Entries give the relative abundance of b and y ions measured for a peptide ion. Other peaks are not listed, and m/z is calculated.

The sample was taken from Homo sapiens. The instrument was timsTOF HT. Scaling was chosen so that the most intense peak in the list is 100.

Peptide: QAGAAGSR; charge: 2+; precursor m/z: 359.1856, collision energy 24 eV
[319.172, 24] = y3+
[390.210, 100] = y4+
[456.220, 19] = b6+
[461.247, 8] = y5+
[518.268, 36] = y6+
[589.305, 22] = y7+

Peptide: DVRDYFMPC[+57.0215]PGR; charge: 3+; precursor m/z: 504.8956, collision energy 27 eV
[293.642, 36] = y5++
[329.193, 43] = y3+
[359.162, 34] = y6++
[371.204, 38] = b3+
[464.205, 30] = b7++
[486.231, 28] = b4+
[489.224, 68] = y4+
[586.277, 100] = y5+
[649.294, 32] = b5+
[717.317, 30] = y6+
[796.362, 80] = b6+
[927.403, 59] = b7+

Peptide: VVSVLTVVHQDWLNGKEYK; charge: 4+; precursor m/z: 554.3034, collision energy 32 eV
[310.176, 33] = y2+
[385.245, 36] = b4+
[624.335, 45] = y5+
[640.817, 41] = y10++
[709.347, 100] = y11++
[758.881, 58] = y12++
[851.462, 36] = y7+
[858.939, 54] = y14++
[915.481, 22] = y15++
[965.015, 52] = y16++
[1008.531, 94] = y17++
[1280.627, 34] = y10+

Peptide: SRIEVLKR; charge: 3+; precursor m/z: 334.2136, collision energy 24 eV
[244.140, 90] = b2+
[303.214, 62] = y2+
[357.224, 60] = b3+
[416.298, 100] = y3+
[457.301, 45] = y7++
[486.267, 56] = b4+
[515.366, 31] = y4+
[585.336, 28] = b5+
[644.409, 47] = y5+